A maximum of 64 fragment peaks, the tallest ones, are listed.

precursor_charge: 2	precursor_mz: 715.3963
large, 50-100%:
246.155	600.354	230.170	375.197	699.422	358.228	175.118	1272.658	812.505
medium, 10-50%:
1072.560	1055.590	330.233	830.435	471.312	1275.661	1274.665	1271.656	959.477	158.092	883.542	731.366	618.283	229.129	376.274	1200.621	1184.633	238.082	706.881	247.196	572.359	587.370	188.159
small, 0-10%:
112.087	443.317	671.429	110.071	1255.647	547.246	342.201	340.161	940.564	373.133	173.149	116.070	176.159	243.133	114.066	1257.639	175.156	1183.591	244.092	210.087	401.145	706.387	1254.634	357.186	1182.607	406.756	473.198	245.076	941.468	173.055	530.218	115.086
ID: (tmt)-QLEVLAGDEAR
Reliability: 99%
Molecular formula: C58[13C]4H105N16[15N]O21 | Precursor mass error: +0.3 ppm | Source protein: Uncharacterized protein (CHLRE_09g392282v5, A0A2K3DE97) | Observed mass: 1428.778 Da | Order not shown by the fragments: none
Peak labels: 112.09: Imm-R-NH3 | 158.09: y1-NH3 | 173.06: int. GD | 175.12: y1 | 229.13: y2-NH3 | 230.17: intact tag | 243.13: int. LE | 244.09: int. AGD | 245.08: int. DE | 246.16: y2 | 330.23: a1 | 342.20: int. LEV | 357.19: y3-H2O | 358.23: b1 | 373.13: int. AGDE | 375.20: y3 | 443.32: a2 | 471.31: b2 | 473.20: y4-NH3 | 530.22: y5-NH3 | 547.25: y5 | 572.36: a3 | 600.35: b3 | 618.28: y6 | 671.43: a4 | 699.42: b4 | 706.39: precursor-H2O 2+ | 706.88: precursor-NH3 2+ | 731.37: y7 | 812.51: b5 | 830.44: y8 | 883.54: b6 | 940.56: b7 | 941.47: y9-H2O | 959.48: y9 | 1055.59: b8 | 1072.56: y10 | 1184.63: b9

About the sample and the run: Sample species: Chlamydomonas reinhardtii. Conditions of this sample: method: TMT 6-plex, Q Exactive Plus. Proteolytic enzyme: trypsin. Precursors were fragmented using HCD.